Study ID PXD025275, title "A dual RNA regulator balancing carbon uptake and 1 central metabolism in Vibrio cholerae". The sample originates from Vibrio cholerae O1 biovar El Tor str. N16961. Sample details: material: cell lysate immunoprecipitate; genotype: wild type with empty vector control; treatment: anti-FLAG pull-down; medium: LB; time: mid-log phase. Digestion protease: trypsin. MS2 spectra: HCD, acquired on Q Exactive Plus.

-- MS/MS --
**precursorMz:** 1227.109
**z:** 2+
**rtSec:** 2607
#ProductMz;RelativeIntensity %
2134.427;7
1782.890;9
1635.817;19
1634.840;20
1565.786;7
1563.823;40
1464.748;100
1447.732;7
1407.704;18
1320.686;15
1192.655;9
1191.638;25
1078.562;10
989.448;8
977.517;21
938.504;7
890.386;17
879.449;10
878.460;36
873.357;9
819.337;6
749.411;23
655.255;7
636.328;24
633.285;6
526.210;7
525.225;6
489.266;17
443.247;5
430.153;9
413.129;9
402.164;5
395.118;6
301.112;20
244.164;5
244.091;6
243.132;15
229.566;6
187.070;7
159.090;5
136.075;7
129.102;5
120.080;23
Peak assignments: 489.266: y4, 636.328: y5, 749.411: y6, 878.460: y7, 977.517: y8, 1078.562: y9, 1191.638: y10, 1320.686: y11, 1407.704: y12, 1464.748: y13, 1563.823: y14, 1634.840: y15, 243.132: b2, 819.337: b7, 890.386: b8, 989.448: b9, 129.102: y1-H2O, 1447.732: y13-NH3, 525.225: b5-H2O, 526.210: b5-NH3, 655.255: b6-NH3, 873.357: b8-NH3, 187.070: int GE, 244.091: int EN, 301.112: int ENG, 430.153: int ENGE, 443.247: int ELTV, 120.080: F immonium
ID: LENGEEFAVGSELTVELFNEVK [0.99]
Modified residues: none; Elemental formula: C109H169N25O39; Matched intensity: 81%; Species: Vibrio cholerae; Stretches of unproven order: L1-E2, N3-F7, N19-K22